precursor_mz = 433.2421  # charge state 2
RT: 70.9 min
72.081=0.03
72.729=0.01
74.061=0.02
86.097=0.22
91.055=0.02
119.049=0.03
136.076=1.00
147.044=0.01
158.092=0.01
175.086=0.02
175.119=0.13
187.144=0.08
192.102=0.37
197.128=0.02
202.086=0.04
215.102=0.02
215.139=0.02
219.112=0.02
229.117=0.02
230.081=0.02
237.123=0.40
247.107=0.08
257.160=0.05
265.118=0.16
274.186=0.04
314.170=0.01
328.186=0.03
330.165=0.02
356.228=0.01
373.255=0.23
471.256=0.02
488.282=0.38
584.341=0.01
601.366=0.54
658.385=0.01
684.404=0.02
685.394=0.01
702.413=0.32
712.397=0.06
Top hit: YTIDVVR
Chance of being right: 0.99
Runners-up: none in contention
Modified residues: none
Monoisotopic mass: 864.4705 Da
Precursor mass error: -1.0 ppm
Marked peaks: 136.076: Y immonium, 601.366: y5, 237.123: a2, 488.282: y4, 702.413: y6, 373.255: y3, 86.097: L/I immonium, 265.118: b2, 175.119: y1, 247.107: b2-H2O, 187.144: internal-TI-CO, 257.160: y2-NH3, 274.186: y2, 72.081: V immonium, 328.186: internal-IDV, 197.128: internal-TI-H2O, 684.404: y6-H2O, 471.256: y4-NH3, 215.102: internal-DV, 229.117: internal-ID, 215.139: internal-TI, 74.061: T immonium, 330.165: internal-TID, 158.092: y1-NH3, 356.228: y3-NH3, 584.341: y5-NH3, 314.170: internal-DVV

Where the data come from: The sample analysed here came from Arabidopsis thaliana. Conditions of this sample: material: seedlings; time: 8 days growth, 6 h biotin labelling; medium: liquid medium; extract: streptavidin-purified biotinylated proteins, on-bead trypsin digest. Protease for the digest: trypsin. The mass spectrometer was Q Exactive Plus.